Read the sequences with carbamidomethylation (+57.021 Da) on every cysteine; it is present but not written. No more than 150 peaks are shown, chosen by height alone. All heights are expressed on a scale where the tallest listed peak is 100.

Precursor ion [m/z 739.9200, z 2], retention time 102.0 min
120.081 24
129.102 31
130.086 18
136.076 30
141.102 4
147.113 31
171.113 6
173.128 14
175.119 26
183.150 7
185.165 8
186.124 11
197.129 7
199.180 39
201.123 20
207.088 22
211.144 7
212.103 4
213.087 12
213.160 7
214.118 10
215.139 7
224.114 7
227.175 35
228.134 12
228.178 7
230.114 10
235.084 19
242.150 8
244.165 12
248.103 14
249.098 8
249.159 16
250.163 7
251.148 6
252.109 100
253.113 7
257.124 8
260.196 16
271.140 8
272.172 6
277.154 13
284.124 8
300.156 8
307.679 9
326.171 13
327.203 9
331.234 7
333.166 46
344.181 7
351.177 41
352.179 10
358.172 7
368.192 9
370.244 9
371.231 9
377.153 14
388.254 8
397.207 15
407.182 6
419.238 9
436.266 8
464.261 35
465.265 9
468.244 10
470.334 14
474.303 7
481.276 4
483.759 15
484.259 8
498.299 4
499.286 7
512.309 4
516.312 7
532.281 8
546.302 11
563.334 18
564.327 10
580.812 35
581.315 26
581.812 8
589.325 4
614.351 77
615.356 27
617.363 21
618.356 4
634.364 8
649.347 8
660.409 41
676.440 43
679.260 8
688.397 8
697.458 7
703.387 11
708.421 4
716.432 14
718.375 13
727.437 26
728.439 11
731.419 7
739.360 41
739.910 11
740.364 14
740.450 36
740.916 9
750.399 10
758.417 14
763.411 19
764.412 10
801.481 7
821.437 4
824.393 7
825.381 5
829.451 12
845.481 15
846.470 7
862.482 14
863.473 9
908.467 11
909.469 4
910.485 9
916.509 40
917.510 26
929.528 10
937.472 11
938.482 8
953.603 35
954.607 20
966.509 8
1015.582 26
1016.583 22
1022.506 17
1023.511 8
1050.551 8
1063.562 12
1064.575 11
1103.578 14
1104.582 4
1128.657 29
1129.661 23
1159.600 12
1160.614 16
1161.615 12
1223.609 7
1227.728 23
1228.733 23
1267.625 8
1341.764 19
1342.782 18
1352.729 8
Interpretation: HNVLVAEVTQQLK [very high, 99%]
Modified residues: none
Molecular formula: C65H111N19O20
Calculated monoisotopic mass: 1477.8253 Da
Mass error: +0.1 ppm
Explained intensity: 36%
Protein match: Cullin-3 (CUL3, Q13618)
Precursor neutral mass: 1477.825 Da
Residues the ladder does not order: none
Marked peaks: 252.109 -> b2 | 333.166 -> b3-H2O | 351.177 -> b3 | 916.509 -> y8 | 464.261 -> b4 | 147.113 -> y1 | 129.102 -> y1-H2O | 1128.657 -> y10 | 1015.582 -> y9 | 917.510 -> y8 iso1 | 1227.728 -> y11 | 1129.661 -> y10 iso1 | 1228.733 -> y11 iso1 | 1016.583 -> y9 iso1 | 617.363 -> y5 | 235.084 -> b2-NH3 | 1341.764 -> y12 | 763.411 -> b7 | 130.086 -> y1-NH3 | 563.334 -> b5 | 260.196 -> y2 | 845.481 -> y7 | 716.432 -> y6 | 862.482 -> b8 | 546.302 -> b10++ | 352.179 -> b3 iso1 | 764.412 -> b7 iso1 | 370.244 -> y3-H2O | 465.265 -> b4 iso1 | 327.203 -> internal-NVL | 371.231 -> y3-NH3 | 634.364 -> b6 | 300.156 -> internal-VAE | 436.266 -> a4 | 388.254 -> y3 | 499.286 -> y4-NH3 | 731.419 -> p-NH3++ | 358.172 -> internal-TQQ | 224.114 -> a2 | 516.312 -> y4 | 253.113 -> b2 iso1 | 498.299 -> y4-H2O

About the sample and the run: The sample originates from Homo sapiens. Sample details: run type: fraction series; strain: HEK293; material: cells; dose: 250 µg peptide; fraction: 05. Ion dissociation was performed by HCD.